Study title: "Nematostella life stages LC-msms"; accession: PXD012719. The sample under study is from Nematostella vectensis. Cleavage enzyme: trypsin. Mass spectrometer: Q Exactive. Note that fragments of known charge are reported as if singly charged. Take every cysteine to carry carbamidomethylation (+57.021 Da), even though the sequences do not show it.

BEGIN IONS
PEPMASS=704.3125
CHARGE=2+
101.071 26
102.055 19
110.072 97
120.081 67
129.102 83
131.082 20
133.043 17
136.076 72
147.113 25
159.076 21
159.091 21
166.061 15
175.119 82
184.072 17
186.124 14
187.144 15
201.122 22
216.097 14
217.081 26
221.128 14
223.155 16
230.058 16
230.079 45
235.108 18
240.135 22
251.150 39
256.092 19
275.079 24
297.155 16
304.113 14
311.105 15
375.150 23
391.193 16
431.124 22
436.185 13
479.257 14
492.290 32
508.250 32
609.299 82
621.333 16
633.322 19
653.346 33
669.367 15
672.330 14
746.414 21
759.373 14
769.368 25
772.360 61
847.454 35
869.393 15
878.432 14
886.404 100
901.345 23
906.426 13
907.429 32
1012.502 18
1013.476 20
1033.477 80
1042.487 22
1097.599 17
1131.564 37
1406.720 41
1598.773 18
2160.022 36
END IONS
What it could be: {"ASDTFNYTAFDR": "99%"}
Molecular formula: C62H86N16O22
Matched intensity: 35%
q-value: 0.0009
Neutral mass: 1406.610 Da
Cleavage: one end was not made by the enzyme
Fragment assignments:
y(7)	886.404
y(5)	609.299
y(1)	175.119
y(8)	1033.477
imm(Y)	136.076
imm(F)	120.081
y(6)	772.360
y(4)	508.250
b(4)	375.150
b(2)	159.076
a(2)	131.082
b(3)-H2O	256.092
internal SDT	304.113